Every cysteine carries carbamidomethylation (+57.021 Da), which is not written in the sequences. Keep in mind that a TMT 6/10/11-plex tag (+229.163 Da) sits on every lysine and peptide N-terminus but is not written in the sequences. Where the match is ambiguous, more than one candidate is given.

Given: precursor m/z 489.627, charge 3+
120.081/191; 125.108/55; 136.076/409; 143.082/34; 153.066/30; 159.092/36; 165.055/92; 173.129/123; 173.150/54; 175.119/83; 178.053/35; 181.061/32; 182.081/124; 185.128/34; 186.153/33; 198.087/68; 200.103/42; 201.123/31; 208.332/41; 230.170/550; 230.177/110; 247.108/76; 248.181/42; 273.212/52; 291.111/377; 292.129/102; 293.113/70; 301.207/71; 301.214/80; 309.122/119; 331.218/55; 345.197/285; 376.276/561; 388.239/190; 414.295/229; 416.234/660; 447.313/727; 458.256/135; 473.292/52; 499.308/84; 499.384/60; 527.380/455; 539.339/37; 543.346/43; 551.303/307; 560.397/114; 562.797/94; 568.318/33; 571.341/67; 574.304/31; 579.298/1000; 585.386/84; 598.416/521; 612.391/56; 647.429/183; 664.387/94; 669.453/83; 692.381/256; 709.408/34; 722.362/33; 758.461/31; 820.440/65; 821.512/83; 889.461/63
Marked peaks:
y1 376.28
y2 447.31
y3 560.40
y4 647.43
b1 345.20
b2 416.23
b3 579.30
b4 692.38
b5 820.44
y5-17 758.46
b6-18 889.46
a2 388.24
a3 551.30
a4 664.39
int(SL-28) 173.13
int(LA) 185.13
int(SL) 201.12
imm. Y 136.08
whole tag 230.17
Putative IDs: {"DAYLQSLAK": "99%"}
Elemental formula: C61[13C]8H113N13[15N]2O19; Monoisotopic mass: 1465.8546 Da; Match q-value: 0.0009; Measured neutral mass: 1465.859 Da; Residues whose order the peaks leave open: none

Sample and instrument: Species sampled: Homo sapiens. Sample details: run type: fraction series; material: cells; fraction: 5. Protein digestion was performed with trypsin. Fragmentation by HCD; spectra measured on Q Exactive HF.